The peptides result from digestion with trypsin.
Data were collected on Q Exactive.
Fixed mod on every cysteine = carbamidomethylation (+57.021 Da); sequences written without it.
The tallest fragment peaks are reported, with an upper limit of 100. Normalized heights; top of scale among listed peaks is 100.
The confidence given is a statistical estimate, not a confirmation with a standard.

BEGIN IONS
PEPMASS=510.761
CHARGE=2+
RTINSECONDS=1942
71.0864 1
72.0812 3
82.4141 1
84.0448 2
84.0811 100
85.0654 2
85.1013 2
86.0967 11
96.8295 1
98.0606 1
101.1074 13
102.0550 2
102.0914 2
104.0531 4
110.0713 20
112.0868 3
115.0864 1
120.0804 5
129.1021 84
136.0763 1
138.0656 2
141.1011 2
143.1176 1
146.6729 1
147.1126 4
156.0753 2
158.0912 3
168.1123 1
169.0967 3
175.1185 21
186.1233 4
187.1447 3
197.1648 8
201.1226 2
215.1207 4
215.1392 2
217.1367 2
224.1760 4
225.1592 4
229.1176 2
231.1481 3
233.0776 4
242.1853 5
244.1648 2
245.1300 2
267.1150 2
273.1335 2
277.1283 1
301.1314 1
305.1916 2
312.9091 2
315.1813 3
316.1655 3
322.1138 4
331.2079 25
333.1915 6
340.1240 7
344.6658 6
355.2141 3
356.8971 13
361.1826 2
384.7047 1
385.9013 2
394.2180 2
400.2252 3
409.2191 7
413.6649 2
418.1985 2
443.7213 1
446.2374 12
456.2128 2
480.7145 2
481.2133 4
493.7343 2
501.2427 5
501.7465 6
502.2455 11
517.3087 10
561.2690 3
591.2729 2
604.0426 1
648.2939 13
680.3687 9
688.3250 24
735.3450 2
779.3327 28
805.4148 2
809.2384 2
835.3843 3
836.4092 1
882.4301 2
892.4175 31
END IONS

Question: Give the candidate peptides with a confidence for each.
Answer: KGFPTEGER (prob. 0.99)

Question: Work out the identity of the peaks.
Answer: 84.0448 -> Imm-E-H2O; 84.0811 -> Imm-K-NH3; 101.1074 -> a1+; 102.0550 -> Imm-E; 112.0868 -> Imm-R-NH3; 120.0804 -> Imm-F; 158.0912 -> y1-NH3+; 168.1123 -> b2-H2O+; 169.0967 -> b2-NH3+; 175.1185 -> y1+; 186.1233 -> b2+; 315.1813 -> b3-H2O+; 316.1655 -> b3-NH3+; 333.1915 -> b3+; 344.6658 -> y6++; 361.1826 -> y3+; 418.1985 -> y7++; 502.2455 -> precursor-NH3++; 591.2729 -> y5+; 688.3250 -> y6+; 892.4175 -> y8+